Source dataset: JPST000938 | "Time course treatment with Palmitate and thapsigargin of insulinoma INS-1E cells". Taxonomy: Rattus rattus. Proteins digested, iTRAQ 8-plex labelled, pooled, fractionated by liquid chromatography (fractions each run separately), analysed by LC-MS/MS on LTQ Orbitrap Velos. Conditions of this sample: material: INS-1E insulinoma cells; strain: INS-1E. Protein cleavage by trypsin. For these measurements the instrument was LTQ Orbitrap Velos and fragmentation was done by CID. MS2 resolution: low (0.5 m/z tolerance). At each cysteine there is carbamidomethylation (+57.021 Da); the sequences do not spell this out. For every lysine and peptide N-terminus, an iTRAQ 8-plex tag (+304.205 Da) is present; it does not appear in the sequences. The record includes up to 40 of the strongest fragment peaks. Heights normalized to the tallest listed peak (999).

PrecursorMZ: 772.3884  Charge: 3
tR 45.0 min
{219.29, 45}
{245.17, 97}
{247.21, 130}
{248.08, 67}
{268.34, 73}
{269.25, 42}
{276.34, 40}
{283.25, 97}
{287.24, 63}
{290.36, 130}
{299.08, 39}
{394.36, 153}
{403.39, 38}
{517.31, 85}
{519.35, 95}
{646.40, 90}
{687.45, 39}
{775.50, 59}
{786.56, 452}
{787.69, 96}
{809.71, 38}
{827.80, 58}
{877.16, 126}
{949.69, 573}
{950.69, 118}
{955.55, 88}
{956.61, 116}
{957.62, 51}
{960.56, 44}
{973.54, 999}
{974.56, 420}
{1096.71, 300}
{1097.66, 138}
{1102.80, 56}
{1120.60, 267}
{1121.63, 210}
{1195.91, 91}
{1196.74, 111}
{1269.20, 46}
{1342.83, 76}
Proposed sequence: DVPAVYFVM[+15.9949]PTEENIDR
Match confidence: 0.99
Competing matches: n/a
Chemical formula: C96[13C]7H159N24[15N]O33S | Theoretical neutral mass: 2314.1458 Da | Mass error: -1.0 ppm | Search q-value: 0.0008 | Source protein: Sec1 family domain-containing protein 1 (Scfd1, Q62991)
What each peak is: 290.36 is y2 | 403.39 is y3 | 517.31 is y4 | 646.40 is y5 | 775.50 is y6 | 973.54 is y8 | 1120.60 is y9 | 519.35 is b2 | 687.45 is b4 | 786.56 is b5 | 949.69 is b6 | 1096.71 is b7 | 1195.91 is b8 | 1342.83 is b9 | 955.55 is y8-H2O | 956.61 is y8-NH3 or b14²⁺ | 787.69 is b5 13C | 950.69 is b6 13C | 974.56 is y8 13C | 1097.66 is b7 13C | 1121.63 is y9 13C